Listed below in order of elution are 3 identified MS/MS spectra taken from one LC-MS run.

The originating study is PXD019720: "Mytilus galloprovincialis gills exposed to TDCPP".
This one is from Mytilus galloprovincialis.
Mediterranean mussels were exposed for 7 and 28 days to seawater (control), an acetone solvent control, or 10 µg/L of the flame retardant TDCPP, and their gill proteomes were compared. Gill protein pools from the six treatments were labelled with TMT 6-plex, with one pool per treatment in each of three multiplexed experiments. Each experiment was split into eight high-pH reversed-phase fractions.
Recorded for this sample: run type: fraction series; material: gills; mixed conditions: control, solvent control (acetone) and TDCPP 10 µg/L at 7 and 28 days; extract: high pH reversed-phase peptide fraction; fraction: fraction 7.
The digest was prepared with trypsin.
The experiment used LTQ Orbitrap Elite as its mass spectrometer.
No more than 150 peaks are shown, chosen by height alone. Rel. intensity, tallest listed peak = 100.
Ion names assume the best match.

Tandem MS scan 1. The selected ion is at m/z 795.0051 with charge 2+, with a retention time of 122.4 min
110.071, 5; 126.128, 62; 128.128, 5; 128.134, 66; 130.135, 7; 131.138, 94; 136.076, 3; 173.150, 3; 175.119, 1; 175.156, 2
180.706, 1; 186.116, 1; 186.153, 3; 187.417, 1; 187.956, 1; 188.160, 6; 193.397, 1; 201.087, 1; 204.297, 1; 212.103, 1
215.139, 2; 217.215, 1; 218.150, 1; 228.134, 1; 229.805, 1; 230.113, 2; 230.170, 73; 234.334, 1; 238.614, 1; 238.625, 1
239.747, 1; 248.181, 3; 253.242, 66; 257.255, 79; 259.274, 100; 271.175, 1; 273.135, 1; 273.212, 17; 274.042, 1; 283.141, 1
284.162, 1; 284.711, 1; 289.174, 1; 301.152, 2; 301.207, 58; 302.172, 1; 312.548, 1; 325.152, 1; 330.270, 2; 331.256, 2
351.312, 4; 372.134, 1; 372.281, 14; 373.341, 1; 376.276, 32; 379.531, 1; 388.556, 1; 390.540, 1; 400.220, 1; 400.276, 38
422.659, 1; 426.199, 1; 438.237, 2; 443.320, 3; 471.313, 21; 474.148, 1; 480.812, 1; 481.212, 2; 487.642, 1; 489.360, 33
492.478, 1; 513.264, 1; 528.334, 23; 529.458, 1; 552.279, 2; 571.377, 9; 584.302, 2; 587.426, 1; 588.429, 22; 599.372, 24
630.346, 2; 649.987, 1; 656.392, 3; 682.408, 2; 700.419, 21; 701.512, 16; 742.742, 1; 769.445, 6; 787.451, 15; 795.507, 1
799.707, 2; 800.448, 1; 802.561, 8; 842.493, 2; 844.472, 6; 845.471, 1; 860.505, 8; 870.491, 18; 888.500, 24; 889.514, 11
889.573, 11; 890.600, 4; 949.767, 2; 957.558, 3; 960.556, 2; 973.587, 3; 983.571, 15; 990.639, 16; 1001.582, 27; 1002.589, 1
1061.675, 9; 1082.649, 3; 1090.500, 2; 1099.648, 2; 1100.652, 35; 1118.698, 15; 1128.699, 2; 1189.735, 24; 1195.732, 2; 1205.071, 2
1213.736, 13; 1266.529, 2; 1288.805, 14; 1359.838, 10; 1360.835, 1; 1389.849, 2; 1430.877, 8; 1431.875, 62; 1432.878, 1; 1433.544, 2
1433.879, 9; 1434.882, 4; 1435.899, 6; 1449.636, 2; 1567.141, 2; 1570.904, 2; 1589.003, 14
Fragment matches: 126.128 -> reporter ion, 128.128 -> reporter ion, 128.134 -> reporter ion, 130.135 -> reporter ion, 131.138 -> reporter ion, 212.103 -> GAT-H2O internal, 215.139 -> TL internal, 228.134 -> VAG internal, 230.113 -> GAT internal, 230.170 -> intact tag, 273.212 -> a1, 284.162 -> STL-H2O internal, 301.152 -> AGAT internal, 301.207 -> b1, 302.172 -> STL internal, 372.281 -> a2, 376.276 -> y1, 400.276 -> b2, 443.320 -> a3, 471.313 -> b3, 489.360 -> y2, 528.334 -> b4, 571.377 -> a5, 588.429 -> y3, 599.372 -> b5, 682.408 -> b6-H2O, 700.419 -> b6, 701.512 -> y4, 769.445 -> b7-H2O, 787.451 -> b7, 802.561 -> y5, 860.505 -> a8, 870.491 -> b8-H2O, 888.500 -> b8, 973.587 -> a9, 983.571 -> b9-H2O, 990.639 -> y7, 1001.582 -> b9, 1002.589 -> b9 iso1, 1061.675 -> y8, 1082.649 -> b10-H2O, 1100.652 -> b10, 1118.698 -> y9, 1189.735 -> y10, 1195.732 -> b11-H2O, 1213.736 -> b11, 1288.805 -> y11, 1589.003 -> parent
Best candidate: (+229.16)-AVAGATSTLVLK(+229.16)
Confidence in the match: almost certain
Next best: none close
Molecular formula: C66[13C]8H131N15[15N]2O20
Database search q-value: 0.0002
From protein: Talin (MGAL_10B081162, A0A8B6F0P5)
Precursor neutral mass: 1587.996 Da
Order taken from the database: none

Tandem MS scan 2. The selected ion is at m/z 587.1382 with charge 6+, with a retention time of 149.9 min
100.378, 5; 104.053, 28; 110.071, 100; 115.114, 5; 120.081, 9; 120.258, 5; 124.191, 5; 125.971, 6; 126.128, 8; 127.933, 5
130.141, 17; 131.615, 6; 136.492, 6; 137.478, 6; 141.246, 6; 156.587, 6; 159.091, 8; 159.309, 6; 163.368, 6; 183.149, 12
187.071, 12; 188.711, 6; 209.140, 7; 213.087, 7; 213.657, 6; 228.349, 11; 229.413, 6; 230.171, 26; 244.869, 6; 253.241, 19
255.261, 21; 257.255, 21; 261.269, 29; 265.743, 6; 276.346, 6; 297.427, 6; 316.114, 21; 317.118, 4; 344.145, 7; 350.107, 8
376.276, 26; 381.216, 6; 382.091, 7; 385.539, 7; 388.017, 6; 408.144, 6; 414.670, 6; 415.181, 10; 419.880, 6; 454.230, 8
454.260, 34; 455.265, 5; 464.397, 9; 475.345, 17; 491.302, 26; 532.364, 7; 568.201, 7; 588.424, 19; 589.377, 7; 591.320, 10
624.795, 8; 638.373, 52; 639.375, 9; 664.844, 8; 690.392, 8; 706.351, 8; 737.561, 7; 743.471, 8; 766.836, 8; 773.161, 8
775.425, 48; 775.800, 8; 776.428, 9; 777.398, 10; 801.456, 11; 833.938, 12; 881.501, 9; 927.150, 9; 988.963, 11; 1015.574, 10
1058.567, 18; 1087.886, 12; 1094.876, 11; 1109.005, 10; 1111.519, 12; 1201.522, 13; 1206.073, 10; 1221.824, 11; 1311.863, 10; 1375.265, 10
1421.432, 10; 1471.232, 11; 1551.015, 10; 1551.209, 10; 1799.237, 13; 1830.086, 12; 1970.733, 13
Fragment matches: 104.053 -> imm(M), 110.071 -> imm(H), 120.081 -> imm(F), 126.128 -> reporter ion, 130.141 -> reporter ion, 230.171 -> intact tag, 316.114 -> ADE internal, 317.118 -> ADE internal iso1, 344.145 -> DEV internal, 376.276 -> y1, 381.216 -> b5²⁺, 415.181 -> VADE internal, 454.230 -> PIEN internal, 454.260 -> b2, 455.265 -> b2 iso1, 491.302 -> y2, 591.320 -> b3, 638.373 -> y3, 639.375 -> y3 iso1, 690.392 -> b4, 775.425 -> y4, 776.428 -> y4 iso1
Best candidate: (+229.16)-SHHVAFSAELTHPIENMVADEVVHFDK(+229.16)
Confidence in the match: highly likely
Next best: none close
Molecular formula: C152[13C]8H243N39[15N]2O46S
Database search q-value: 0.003
From protein: C1q domain-containing protein (MGAL_10B068460, A0A8B6BRR3)
Precursor neutral mass: 3516.786 Da
Order taken from the database: S1-H2, F6-V23

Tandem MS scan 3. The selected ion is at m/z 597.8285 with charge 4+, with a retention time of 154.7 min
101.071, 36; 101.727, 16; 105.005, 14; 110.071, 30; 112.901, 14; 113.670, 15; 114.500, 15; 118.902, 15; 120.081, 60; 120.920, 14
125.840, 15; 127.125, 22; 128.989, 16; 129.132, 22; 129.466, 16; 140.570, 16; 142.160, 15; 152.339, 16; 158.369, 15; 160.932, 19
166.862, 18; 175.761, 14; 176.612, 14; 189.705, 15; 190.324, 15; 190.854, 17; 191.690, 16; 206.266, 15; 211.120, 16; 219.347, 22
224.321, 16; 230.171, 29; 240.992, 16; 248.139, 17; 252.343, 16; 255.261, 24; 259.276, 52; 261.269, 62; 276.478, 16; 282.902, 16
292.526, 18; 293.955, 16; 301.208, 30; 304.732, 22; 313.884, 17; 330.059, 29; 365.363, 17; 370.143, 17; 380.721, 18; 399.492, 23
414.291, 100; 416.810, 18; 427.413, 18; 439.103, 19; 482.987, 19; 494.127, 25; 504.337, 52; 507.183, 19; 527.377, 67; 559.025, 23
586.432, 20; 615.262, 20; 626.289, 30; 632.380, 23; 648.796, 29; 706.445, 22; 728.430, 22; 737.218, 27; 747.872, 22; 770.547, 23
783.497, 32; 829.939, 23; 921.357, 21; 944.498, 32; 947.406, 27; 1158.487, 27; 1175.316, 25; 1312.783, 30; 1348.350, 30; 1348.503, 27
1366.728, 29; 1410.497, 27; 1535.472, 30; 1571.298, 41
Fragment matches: 101.071 -> imm(Q), 110.071 -> imm(H), 120.081 -> imm(F), 127.125 -> reporter ion, 129.132 -> reporter ion, 230.171 -> intact tag, 301.208 -> b1, 414.291 -> b2, 504.337 -> y2, 527.377 -> b3, 728.430 -> y4, 783.497 -> b5, 944.498 -> y6
Best candidate: (+229.16)-ALIQQFIDASQTDSHQK(+229.16)
Confidence in the match: highly likely
Next best: none close
Molecular formula: C99[13C]8H172N26[15N]2O33
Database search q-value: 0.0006
From protein: carbonyl reductase (NADPH) (MGAL_10B091063, A0A8B6C6B5)
Precursor neutral mass: 2387.285 Da
Order taken from the database: F6-Q11, T12-D13, S14-H15, Q16-K17